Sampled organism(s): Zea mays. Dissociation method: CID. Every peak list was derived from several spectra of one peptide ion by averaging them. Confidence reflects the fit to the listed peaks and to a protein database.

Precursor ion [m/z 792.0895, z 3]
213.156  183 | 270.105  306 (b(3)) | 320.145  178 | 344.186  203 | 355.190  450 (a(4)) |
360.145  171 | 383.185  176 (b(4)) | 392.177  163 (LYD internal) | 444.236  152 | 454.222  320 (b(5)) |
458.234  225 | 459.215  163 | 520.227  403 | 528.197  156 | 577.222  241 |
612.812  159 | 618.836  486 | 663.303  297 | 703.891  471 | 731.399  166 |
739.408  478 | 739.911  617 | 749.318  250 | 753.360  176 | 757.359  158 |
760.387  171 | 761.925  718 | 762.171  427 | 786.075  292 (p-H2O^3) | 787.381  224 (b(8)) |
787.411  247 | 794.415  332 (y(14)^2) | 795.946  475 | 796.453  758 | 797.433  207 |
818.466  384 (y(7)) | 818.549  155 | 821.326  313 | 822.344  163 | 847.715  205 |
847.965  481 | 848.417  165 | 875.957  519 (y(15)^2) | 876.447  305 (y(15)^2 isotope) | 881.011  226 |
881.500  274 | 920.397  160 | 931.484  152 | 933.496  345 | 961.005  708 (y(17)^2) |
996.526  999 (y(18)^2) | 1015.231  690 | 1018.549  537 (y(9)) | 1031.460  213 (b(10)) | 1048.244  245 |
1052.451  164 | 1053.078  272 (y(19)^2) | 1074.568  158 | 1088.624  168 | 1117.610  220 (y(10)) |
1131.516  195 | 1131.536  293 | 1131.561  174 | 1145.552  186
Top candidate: DPGIAGLYDELLVAEELKPFGK
Assignment confidence: very likely, 90%
Alternatives: none in contention
Modified residues: none
Elemental formula: C110H172N24O34
Calculated monoisotopic mass: 2373.2468 Da
Backbone bonds with an ion: 9 of 21
Protein match: Phosphoenolpyruvate carboxylase 1 (PEP1, P04711)
Location: 837-858